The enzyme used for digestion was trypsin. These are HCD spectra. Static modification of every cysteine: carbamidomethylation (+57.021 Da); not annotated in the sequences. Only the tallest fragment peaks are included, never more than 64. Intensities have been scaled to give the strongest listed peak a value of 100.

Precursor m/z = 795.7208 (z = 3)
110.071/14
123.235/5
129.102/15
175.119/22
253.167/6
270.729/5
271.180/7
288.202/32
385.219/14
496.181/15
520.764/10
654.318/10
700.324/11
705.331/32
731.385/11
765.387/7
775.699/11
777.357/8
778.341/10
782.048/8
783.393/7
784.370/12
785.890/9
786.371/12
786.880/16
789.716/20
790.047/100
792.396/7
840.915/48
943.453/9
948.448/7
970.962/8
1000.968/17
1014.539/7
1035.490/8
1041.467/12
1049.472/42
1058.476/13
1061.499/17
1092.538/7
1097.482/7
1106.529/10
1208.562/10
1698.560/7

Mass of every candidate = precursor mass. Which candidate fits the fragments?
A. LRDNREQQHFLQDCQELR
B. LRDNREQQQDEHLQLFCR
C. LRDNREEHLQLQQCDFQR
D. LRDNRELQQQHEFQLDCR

A. Matched fragment ions of the b and y series: 12 for A, 5 for B, 4 for C and 4 for D.

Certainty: 99%
Fragment ions:
p-NH3³⁺: 790.05
b13²⁺: 840.92
b16²⁺: 1049.47
y5: 705.33
y2: 288.20
y1: 175.12
p-H2O³⁺: 789.72
y8: 1061.50
y15²⁺: 1000.97
b3: 385.22
immonium H: 110.07
y16²⁺: 1058.48
b10-NH3²⁺: 654.32
b8²⁺: 520.76
y9: 1208.56
b12²⁺: 783.39
y2-NH3: 271.18
b2-NH3: 253.17